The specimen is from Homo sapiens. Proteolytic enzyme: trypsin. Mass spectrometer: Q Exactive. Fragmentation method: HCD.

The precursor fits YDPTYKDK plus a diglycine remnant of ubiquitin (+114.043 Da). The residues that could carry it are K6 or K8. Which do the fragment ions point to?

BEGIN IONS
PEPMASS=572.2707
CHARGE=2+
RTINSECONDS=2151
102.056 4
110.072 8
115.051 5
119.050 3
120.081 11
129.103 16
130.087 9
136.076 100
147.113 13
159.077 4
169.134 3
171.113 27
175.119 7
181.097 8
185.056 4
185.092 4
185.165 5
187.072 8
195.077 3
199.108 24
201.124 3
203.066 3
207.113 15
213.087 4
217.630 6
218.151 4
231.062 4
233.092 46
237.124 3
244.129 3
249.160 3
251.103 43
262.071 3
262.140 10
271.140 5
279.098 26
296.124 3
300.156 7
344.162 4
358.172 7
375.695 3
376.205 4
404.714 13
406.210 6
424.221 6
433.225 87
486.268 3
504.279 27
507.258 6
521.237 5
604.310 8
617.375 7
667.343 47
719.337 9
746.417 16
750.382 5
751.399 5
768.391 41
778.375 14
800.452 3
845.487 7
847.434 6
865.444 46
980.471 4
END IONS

When tested against y1 at 147.113 and y2 at 262.140, the placement at K6 holds and the placement at K8 does not. Localized to K6: YDPTYK[GG]DK.

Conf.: near certain, 99%
Assignments: y1 +K 147.113; y2 +D 262.140; y3 +K[GG] 504.279; y4 +Y 667.343; y5 +T 768.391; y6 +P 865.444; y6(2+) 433.225; y7 +D 980.471; b2 +YD 279.098; y1-H2O 129.103; y1-NH3 130.087; y2-H2O 244.129; y3-H2O 486.268; y5-H2O 750.382; y5-H2O(2+) 375.695; y6-H2O 847.434; y6-H2O(2+) 424.221; a2 251.103; int. PT-CO 171.113; int. PT-H2O 181.097; int. DP-CO 185.092; int. PT 199.108; int. DP 213.087; int. K[GG]D 358.172; int. YK[GG] 406.210; int. TYK[GG] 507.258; int. YK[GG]D 521.237; int. PTYK[GG] 604.310; int. PTYK[GG]D 719.337; imm Y 136.076